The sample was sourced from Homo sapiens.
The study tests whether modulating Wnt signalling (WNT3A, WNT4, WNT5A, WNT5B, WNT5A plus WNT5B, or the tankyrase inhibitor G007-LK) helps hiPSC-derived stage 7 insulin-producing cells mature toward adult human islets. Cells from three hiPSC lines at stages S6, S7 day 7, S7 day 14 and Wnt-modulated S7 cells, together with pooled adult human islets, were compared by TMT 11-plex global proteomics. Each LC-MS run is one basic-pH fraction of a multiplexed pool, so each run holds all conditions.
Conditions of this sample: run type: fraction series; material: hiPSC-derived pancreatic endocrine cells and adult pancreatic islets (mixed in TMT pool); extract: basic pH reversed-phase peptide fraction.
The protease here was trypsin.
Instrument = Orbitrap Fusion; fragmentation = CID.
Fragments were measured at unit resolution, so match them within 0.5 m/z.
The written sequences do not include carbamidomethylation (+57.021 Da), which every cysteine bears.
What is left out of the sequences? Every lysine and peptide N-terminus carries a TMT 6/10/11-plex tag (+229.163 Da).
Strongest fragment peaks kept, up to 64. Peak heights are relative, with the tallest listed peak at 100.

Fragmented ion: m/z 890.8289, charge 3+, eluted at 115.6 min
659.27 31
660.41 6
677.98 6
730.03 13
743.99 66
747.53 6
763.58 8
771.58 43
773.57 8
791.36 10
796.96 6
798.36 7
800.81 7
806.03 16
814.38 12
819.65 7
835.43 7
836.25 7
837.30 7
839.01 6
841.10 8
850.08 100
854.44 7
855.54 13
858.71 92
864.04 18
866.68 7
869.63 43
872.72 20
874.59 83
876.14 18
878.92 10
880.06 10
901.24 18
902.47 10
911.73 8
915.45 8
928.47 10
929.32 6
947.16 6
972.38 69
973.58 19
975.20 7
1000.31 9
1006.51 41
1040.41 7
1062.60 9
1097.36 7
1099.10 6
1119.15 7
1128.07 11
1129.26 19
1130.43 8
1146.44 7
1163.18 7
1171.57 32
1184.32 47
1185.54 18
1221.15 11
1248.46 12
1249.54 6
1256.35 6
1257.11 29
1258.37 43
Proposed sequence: VSQDLEVEKPDASPTSLQLR (firm, 99%)
Formula: C110[13C]8H198N28[15N]2O39
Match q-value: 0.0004
Source protein: SAM and SH3 domain-containing protein 1 (SASH1, O94885)
Order not shown by the fragments: S2-D4, L5-V7, P10-D11, A12-S13, P14-L19
Assigned peaks:
b4 659.27
b4 13C 660.41
b9++ 743.99
y12++ 771.58
y7 814.38
b11++ 850.08
y8 or b6 901.24
y9 972.38
y9 13C 973.58
b7 1000.31
y16++ 1006.51
b16-H2O++ 1062.60
y18++ or b17++ 1128.07
b8 1129.26
b8 13C 1130.43
y19++ 1171.57
y11 1184.32
b19++ 1248.46